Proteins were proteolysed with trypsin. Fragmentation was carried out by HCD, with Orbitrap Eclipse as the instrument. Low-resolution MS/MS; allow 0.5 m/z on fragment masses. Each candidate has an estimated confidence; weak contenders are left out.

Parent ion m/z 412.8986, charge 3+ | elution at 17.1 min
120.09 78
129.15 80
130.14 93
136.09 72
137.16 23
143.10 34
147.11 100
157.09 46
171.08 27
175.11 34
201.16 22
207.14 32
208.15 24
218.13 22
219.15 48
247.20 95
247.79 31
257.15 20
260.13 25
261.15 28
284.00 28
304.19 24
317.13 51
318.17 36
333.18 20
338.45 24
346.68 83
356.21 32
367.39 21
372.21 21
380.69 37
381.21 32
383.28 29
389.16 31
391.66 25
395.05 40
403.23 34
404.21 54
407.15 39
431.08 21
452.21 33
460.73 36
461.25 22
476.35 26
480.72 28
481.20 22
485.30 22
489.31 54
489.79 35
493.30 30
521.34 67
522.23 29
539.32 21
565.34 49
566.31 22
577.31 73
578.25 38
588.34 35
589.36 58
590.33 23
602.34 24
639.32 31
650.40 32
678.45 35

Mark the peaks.
y1 147.11, y2 260.13, y3 317.13, y6 602.34, b2 171.08, b5 521.34, b5++ 261.15, b7++ 346.68, b8++ 403.23, b9++ 460.73, b10++ 489.31, a2 143.10, a5 493.30, precursor-H2O+++ 407.15, b5 13C 522.23

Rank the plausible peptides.
- GIRGHNGLDGLK (prob. 99%)

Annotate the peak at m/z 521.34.
At m/z 521.34: b5, corresponding to the first 5 residues (GIRGH), charge 1+.

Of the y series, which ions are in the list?
y1, y2, y3 and y6.

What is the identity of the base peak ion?
The identity of the m/z 147.11 peak is y1: the last residue (K), charge 1+.

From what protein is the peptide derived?
Collagen alpha-2(I) chain (COL1A2, P08123), residues 178 to 189.